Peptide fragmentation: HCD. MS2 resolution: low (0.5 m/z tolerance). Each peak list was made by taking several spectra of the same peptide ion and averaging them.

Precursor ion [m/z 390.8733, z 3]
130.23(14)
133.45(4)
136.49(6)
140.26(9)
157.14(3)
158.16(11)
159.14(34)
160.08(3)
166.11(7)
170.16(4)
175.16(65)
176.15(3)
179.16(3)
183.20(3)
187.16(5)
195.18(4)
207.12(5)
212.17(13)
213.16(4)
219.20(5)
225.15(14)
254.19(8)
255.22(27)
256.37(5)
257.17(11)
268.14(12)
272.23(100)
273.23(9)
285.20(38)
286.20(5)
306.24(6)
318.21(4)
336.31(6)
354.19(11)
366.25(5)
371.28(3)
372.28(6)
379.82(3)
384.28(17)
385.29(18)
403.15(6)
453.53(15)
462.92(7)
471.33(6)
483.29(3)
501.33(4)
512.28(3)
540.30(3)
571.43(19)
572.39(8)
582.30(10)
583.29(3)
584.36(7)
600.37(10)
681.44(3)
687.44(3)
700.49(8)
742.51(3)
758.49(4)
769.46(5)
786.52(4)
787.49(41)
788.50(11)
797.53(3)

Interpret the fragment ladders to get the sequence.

Precursor m/z 390.8733, charge 3+, neutral mass 1169.598 Da.

The y ladder begins at 19.018 (water plus a proton) and is read from the C-terminus:
y1 175.16: +156.14 = R
y2 272.23: +97.07 = P
y3 385.29: +113.06 = L/I
y4 571.43: +186.14 = W
y5 700.49: +129.06 = E
y6 787.49: +87.00 = S
Remaining mass between the last y ion and MH+: 383.12 = an open gap

Here is the b series, read from the N-terminus and starting from a proton (1.007):
b ion 384.28: +383.27 = an open gap
b ion 471.33: +87.05 = S
b ion 600.37: +129.04 = E
b ion 786.52: +186.15 = W
Delta mass, final b ion to full peptide (MH+ minus water): 366.07 = an open gap

Sequence with mass gaps: [383.27 Da]SEWLPR. L stands for leucine or isoleucine, which have the same mass.

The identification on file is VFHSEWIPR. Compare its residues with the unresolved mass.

383.27 = VFH (calculated 383.196)
Whole peptide: calculated 1169.598 Da, measured 1169.598.

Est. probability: 0.99
Identified fragments:
ion	m/z
y1	175.16
y2	272.23
y3	385.29
y4	571.43
y5	700.49
y6	787.49
y7^2+	462.92
b3	384.28
b4	471.33
b5	600.37
b6	786.52
y1-H2O	157.14
y1-NH3	158.16
y2-H2O	254.19
y2-NH3	255.22
b3-H2O	366.25
b5-H2O	582.30
a2	219.20
imm W	159.14
y4 iso1	572.39
b5-H2O iso1	583.29
y6 iso1	788.50